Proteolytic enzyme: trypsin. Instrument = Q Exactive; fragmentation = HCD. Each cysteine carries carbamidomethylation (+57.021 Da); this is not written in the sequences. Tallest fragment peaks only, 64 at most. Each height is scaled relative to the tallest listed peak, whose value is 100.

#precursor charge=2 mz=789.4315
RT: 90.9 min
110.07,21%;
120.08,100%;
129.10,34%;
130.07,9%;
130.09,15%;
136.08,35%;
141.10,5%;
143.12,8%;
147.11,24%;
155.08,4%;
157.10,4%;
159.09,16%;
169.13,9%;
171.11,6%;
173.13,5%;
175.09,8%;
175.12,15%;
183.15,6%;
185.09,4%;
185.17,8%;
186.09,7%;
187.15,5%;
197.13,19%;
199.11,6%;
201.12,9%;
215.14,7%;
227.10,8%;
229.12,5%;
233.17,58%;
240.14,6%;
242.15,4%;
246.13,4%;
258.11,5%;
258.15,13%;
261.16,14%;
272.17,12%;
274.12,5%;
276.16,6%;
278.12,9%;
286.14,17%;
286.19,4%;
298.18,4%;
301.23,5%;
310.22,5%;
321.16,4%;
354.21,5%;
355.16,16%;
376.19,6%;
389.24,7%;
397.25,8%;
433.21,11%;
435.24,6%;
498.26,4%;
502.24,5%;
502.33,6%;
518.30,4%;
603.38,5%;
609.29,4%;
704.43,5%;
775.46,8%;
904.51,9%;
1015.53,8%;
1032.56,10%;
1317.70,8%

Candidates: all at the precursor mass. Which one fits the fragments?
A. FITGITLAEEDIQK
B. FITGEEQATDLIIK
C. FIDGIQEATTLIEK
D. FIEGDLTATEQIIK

Answer: C
For the b and y ions, the match counts are 3 for A, 3 for B, 13 for C and 3 for D.

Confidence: confident
Fragment ions: 120.08 F immonium, 129.10 y1-H2O, 130.09 y1-NH3, 143.12 int(GI-CO), 147.11 y1, 171.11 int(GI), 187.15 int(TL-CO), 197.13 int(TL-H2O), 201.12 int(ID-CO), 215.14 int(TL), 229.12 int(ID), 233.17 a2, 242.15 int(IQ), 258.11 int(QE), 258.15 y2-H2O, 261.16 b2, 276.16 y2, 286.14 int(IDG), 376.19 b3, 389.24 y3, 433.21 b4, 502.33 y4, 603.38 y5, 704.43 y6, 775.46 y7, 904.51 y8, 1015.53 y9-NH3, 1032.56 y9, 1317.70 y12